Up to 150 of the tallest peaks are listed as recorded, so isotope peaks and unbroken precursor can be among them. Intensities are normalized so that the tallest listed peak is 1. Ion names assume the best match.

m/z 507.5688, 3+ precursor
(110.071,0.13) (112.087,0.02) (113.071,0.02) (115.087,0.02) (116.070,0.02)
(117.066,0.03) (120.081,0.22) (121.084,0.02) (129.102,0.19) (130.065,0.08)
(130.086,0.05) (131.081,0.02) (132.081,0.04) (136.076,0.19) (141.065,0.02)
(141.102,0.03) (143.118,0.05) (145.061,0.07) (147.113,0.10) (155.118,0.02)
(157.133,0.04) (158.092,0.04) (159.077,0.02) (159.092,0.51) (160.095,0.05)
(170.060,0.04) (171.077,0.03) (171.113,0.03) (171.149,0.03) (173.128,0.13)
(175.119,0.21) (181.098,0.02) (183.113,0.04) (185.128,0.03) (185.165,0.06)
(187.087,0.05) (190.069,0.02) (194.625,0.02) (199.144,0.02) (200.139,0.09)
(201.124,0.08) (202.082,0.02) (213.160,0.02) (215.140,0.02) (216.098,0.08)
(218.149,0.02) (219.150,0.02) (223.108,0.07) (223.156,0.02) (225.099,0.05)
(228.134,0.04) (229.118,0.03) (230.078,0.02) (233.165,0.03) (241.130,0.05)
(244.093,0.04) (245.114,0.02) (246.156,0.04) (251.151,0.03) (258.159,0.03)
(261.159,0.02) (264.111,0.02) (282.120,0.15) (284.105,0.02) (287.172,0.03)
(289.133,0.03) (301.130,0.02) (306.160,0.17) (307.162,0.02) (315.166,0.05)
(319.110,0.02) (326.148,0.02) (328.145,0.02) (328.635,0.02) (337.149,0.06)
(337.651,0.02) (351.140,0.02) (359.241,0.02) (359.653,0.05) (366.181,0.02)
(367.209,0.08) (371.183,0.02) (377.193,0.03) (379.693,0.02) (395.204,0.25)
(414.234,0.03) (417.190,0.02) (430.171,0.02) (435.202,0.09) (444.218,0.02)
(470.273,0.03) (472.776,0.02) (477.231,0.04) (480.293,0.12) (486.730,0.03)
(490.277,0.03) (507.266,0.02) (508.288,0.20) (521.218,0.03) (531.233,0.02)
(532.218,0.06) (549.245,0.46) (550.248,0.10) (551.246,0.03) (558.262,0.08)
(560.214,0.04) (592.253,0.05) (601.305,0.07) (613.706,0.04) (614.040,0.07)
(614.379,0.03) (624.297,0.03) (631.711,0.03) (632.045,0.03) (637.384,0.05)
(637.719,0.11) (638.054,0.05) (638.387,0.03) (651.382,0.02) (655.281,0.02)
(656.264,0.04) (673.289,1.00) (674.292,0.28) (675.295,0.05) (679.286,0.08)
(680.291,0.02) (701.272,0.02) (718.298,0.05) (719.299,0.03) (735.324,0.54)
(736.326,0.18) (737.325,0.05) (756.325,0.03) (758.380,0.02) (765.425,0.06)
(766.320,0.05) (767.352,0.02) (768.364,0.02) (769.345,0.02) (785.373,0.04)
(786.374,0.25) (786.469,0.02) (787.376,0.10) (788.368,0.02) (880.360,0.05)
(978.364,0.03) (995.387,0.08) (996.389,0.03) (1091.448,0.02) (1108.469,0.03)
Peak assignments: 175.12 y(1)+, 306.16 y(2)+, 435.20 y(3)+, 549.25 y(4)+, 735.32 y(5)+, 258.16 b(2)+, 444.22 b(4)+, 558.26 b(5)+, 673.29 b(6)+, 337.15 b(6)++, 786.37 b(7)+, 486.73 b(8)++, 158.09 y(1)-NH3+, 289.13 y(2)-NH3+, 417.19 y(3)-H2O+, 531.23 y(4)-H2O+, 532.22 y(4)-NH3+, 718.30 y(5)-NH3+, 359.65 y(5)-NH3++, 241.13 b(2)-NH3+, 655.28 b(6)-H2O+, 656.26 b(6)-NH3+, 328.15 b(6)-H2O++, 328.64 b(6)-NH3++, 769.35 b(7)-NH3+, 758.38 a(7)+, 201.12 internal DL-CO, 202.08 internal ND-CO, 216.10 internal NE-CO, 229.12 internal DL, 230.08 internal ND, 244.09 internal NE, 301.13 internal WN, 430.17 internal WNE, 112.09 R-NH3 immonium, 159.09 W immonium, 160.10 W immonium isotope, 307.16 y(2)+ isotope, 337.65 b(6)++ isotope, 550.25 y(4)+ isotope, 551.25 y(4)+ 2nd isotope, 674.29 b(6)+ isotope, 675.30 b(6)+ 2nd isotope, 719.30 y(5)-NH3+ isotope, 736.33 y(5)+ isotope, 737.33 y(5)+ 2nd isotope, 787.38 b(7)+ isotope
Proposed sequence: TREGNDLWNEMR (almost certain, 99%)
PTMs: none
Formula: C62H97N21O22S
Monoisotopic mass: 1519.6838 Da
Error: +0.5 ppm
Explained intensity: 51%
Backbone bonds with an ion: 9 of 11
Neutral mass: 1519.685 Da
Order not fixed by the main ion series: T1-R2, E3-G4

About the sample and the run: Protease used: trypsin. Recorded with HCD fragmentation (instrument: Orbitrap Exploris 480).